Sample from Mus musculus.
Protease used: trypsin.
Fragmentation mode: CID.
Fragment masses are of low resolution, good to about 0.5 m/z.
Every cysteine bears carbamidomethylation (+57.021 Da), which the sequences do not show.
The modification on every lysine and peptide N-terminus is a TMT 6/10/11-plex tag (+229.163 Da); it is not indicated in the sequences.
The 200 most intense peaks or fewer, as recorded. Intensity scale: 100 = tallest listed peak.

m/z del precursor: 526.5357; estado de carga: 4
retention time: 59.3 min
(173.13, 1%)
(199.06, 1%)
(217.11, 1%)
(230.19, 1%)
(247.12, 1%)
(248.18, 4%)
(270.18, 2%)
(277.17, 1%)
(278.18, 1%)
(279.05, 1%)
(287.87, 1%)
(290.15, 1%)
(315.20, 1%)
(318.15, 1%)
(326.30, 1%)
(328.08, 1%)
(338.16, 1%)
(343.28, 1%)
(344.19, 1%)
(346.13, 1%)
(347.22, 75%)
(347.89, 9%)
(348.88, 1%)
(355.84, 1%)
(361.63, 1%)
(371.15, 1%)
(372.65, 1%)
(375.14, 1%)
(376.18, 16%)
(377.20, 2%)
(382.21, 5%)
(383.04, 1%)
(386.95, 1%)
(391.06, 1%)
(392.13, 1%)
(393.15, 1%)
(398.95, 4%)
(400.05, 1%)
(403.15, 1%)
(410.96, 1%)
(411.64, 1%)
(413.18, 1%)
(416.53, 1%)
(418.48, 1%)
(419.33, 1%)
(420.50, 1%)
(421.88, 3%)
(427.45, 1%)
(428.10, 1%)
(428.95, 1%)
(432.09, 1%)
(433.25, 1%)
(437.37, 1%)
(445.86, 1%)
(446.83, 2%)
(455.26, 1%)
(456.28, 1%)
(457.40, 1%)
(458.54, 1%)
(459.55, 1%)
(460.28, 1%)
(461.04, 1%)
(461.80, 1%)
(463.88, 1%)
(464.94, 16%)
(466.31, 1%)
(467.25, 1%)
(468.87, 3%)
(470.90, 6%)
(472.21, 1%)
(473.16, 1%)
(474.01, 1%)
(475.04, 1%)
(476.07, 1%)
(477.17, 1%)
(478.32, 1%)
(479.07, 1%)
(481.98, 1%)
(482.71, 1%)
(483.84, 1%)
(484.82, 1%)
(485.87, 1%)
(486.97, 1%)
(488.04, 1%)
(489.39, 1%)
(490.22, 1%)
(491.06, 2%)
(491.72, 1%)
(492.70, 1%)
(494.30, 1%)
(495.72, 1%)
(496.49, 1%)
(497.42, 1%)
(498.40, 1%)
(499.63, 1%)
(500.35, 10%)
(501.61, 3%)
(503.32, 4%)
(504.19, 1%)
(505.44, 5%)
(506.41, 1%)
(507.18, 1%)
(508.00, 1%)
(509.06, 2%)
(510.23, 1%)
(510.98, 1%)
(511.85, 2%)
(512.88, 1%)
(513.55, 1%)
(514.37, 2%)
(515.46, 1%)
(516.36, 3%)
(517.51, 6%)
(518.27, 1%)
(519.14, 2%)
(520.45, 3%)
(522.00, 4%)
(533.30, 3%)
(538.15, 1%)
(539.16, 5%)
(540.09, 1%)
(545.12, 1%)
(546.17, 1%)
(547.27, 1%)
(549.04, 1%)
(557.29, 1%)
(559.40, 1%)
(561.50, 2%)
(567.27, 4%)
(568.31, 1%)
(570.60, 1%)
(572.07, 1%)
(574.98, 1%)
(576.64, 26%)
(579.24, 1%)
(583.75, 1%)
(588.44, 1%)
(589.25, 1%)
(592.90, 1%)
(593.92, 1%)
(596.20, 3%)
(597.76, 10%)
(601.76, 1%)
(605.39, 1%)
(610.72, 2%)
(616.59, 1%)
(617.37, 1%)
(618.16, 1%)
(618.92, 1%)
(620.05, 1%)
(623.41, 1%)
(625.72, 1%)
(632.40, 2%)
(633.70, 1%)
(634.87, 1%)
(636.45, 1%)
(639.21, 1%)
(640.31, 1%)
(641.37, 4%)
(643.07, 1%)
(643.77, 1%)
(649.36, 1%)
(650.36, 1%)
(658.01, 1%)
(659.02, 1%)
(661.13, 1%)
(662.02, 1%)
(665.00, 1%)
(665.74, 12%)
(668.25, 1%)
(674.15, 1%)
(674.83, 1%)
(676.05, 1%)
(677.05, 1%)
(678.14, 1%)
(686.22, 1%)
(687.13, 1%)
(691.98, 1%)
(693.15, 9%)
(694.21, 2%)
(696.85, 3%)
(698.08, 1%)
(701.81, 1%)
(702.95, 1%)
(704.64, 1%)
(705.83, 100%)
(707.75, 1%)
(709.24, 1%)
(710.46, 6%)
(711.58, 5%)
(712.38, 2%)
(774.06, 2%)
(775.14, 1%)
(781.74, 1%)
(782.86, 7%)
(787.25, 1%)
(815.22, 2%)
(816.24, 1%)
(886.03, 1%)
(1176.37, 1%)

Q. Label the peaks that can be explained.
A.
376.18 → y1 +K
539.16 → y2 +Y
596.20 → y3 +G
693.15 → y4 +P
347.22 → y4(2+)
468.87 → b4(2+)
533.30 → b5(2+) +E
597.76 → b6(2+) +E
641.37 → b7(2+) +S
705.83 → b8(2+) +E
782.86 → b10(2+) +PG
696.85 → b8-H2O(2+)
377.20 → y1 iso1
540.09 → y2 iso1
694.21 → y4 iso1

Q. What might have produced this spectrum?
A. SDFKEESEPGYK
Conf.: very strong, 99%

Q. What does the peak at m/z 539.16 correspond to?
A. m/z 539.16 corresponds to y2, i.e. the last 2 residues (YK), charge 1+.

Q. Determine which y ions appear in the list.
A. y1, y2, y3 and y4.

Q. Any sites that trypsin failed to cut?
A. The peptide has 1, after K4.

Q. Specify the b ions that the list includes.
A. b4, b5, b6, b7, b8 and b10.